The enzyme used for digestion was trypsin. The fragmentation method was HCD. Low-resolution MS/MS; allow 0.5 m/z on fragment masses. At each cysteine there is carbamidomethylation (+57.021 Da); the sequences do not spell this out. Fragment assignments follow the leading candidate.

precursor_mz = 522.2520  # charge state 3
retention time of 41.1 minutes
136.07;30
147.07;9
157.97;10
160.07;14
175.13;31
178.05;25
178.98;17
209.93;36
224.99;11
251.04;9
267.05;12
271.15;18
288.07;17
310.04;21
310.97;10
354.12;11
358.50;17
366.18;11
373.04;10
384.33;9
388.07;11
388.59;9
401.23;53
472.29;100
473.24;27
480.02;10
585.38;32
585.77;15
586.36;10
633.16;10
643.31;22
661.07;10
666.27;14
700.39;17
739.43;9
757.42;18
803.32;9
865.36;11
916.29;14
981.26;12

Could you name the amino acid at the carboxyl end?
R = arginine.

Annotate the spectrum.
y(1) = 175.13 | y(3) = 401.23 | y(4) = 472.29 | y(5) = 585.38 | y(6) = 700.39 | y(7) = 757.42 | b(2) = 251.04 | b(3) = 388.07 | b(8) = 865.36 | y(2)-NH3 = 271.15 | y(7)-H2O = 739.43 | b(6)-H2O = 643.31 | y(2) or b(5)++ = 288.07 | imm. Y = 136.07 | y(4) iso1 = 473.24

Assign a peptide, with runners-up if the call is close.
YSHEGSM[Oxidation]GDIALLR
How sure: confident
Alternatives: none in contention